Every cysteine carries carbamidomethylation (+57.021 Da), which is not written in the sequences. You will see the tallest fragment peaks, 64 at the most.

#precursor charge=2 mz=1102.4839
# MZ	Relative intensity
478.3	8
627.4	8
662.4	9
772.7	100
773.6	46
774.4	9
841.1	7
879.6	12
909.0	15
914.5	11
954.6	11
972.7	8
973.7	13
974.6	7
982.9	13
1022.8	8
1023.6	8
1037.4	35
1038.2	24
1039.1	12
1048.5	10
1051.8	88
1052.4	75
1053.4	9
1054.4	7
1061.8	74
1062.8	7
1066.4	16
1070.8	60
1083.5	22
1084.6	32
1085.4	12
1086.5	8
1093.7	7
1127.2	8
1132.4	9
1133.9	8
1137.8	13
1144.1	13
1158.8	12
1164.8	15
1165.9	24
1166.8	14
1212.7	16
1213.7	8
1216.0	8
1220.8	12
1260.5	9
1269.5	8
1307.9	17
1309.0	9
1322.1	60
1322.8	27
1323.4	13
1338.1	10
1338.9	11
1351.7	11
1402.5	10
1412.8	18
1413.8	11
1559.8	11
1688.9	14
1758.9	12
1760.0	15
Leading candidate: EEEKEM[Oxidation]SLEEYEALMAEK (prob. 99%)
Modified residues: oxidation on M6
Formula: C92H146N20O38S2
Monoisotopic mass: 2202.9548 Da
Mass error: -0.7 ppm
Backbone bonds with an ion: 11 of 17
Protein match: Hyaluronan/mRNA-binding protein domain-containing protein (CHLRE_09g393358v5, A8J087)
Organism: Chlamydomonas reinhardtii
Order not fixed by the main ion series: Y11-E12, A13-L14, M15-K18
Fragment assignments: y4 478.3; b5-H2O 627.4; y6 662.4; b7 879.6; y15++ 909.0; y8 954.6; y16++ 973.7; y9 1083.5; y10 1212.7; y10 iso1 1213.7; y12 1412.8; y12 iso1 1413.8; y13 1559.8; y14 1688.9

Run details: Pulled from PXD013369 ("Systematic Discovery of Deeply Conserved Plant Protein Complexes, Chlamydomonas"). The sample was taken from Chlamydomonas reinhardtii. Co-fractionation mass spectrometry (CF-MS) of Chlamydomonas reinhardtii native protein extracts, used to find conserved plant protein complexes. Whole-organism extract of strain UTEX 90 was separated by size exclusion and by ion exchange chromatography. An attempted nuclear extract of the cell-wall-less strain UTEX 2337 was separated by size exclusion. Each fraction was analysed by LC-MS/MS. Peptides were generated by digestion with trypsin. Fragment m/z values are accurate only to about 0.5.